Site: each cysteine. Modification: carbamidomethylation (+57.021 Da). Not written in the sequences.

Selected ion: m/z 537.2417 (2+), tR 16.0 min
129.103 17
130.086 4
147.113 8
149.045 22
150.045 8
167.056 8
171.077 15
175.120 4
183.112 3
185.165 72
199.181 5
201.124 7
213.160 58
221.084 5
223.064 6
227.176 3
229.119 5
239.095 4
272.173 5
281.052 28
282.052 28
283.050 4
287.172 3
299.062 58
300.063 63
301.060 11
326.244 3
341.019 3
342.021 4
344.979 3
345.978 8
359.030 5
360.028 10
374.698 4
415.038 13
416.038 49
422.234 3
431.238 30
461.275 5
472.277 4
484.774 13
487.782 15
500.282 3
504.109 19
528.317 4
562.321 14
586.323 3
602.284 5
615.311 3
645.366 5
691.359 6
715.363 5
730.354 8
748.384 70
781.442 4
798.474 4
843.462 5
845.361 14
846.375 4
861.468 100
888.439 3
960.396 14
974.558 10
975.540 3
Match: LDDDDEVPR 90%
Modified residues: none; Chemical formula: C43H68N12O20; Calculated monoisotopic mass: 1072.4673 Da; Error: +1.5 ppm; Cleavages seen: 6 of 8; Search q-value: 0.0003; Observed mass: 1072.469 Da
Annotation: 845.361 -> y7; 960.396 -> y8; 201.124 -> a2; 229.119 -> b2; 272.173 -> y2; 175.120 -> y1; 500.282 -> y4; 615.311 -> y5

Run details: Peptides were produced with trypsin as the protease. Run on LTQ Orbitrap Elite, fragmented with HCD.